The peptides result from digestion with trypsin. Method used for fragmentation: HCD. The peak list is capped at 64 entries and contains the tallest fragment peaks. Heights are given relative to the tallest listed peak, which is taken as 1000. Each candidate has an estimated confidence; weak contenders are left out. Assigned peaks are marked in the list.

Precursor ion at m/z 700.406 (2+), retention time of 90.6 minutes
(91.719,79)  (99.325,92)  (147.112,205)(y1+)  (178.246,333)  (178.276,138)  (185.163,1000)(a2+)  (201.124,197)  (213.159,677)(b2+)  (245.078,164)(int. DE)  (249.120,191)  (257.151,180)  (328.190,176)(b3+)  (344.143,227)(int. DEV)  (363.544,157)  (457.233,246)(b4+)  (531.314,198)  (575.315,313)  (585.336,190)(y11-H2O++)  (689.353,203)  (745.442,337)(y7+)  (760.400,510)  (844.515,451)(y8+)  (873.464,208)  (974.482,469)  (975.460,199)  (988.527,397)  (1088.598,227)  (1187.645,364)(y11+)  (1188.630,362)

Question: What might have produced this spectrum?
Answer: {"VIDEVVSGDILIK": "99%"}